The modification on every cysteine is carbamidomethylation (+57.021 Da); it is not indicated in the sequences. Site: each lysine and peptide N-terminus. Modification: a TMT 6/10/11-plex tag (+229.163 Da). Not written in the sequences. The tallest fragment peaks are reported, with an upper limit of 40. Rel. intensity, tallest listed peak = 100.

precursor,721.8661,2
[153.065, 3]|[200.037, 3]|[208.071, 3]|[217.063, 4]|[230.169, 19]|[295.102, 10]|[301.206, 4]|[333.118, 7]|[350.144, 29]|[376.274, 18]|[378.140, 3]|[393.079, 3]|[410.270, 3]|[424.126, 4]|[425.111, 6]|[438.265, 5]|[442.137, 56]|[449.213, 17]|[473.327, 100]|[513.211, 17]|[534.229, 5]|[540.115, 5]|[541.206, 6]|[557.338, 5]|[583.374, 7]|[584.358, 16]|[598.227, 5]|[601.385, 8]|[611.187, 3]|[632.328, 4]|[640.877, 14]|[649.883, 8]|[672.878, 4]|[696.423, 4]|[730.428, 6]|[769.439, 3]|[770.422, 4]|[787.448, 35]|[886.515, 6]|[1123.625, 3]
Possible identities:
- AHFM(+15.99)S(+79.97)APK, 98%
Formula: C56[13C]8H102N13[15N]2O18PS
Calculated mass: 1441.7195 Da
Precursor mass error: -1.3 ppm
Share of listed intensity explained: 35%
Backbone bonds with an ion: 4 of 7
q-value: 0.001
Protein's organism: Chlamydomonas reinhardtii
Neutral mass: 1441.718 Da
Order not fixed by the main ion series: F3-A6
Ion assignments:
[153.065, 3] [?]|[200.037, 3] [?]|[208.071, 3] [?]|[217.063, 4] [?]|[230.169, 19] [cleaved tag]|[295.102, 10] [?]|[301.206, 4] [b(1)]|[333.118, 7] [?]|[350.144, 29] [?]|[376.274, 18] [y(1)]|[378.140, 3] [?]|[393.079, 3] [?]|[410.270, 3] [a(2)]|[424.126, 4] [?]|[425.111, 6] [?]|[438.265, 5] [b(2)]|[442.137, 56] [?]|[449.213, 17] [?]|[473.327, 100] [y(2)]|[513.211, 17] [?]|[534.229, 5] [b(7)(2+)]|[540.115, 5] [?]|[541.206, 6] [?]|[557.338, 5] [a(3)]|[583.374, 7] [?]|[584.358, 16] [?]|[598.227, 5] [?]|[601.385, 8] [?]|[611.187, 3] [?]|[632.328, 4] [?]|[640.877, 14] [?]|[649.883, 8] [?]|[672.878, 4] [parent-98(2+)]|[696.423, 4] [?]|[730.428, 6] [?]|[769.439, 3] [?]|[770.422, 4] [?]|[787.448, 35] [?]|[886.515, 6] [?]|[1123.625, 3] [?]

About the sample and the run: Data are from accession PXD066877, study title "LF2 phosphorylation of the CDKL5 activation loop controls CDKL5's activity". The specimen is from Chlamydomonas reinhardtii. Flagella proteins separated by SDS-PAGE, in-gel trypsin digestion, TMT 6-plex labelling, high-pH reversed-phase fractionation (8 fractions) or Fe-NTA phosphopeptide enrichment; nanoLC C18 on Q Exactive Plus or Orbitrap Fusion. Sample conditions: method: TMT 6-plex, Q Exactive Plus. Cleavage enzyme: trypsin. Fragmentation was carried out by HCD.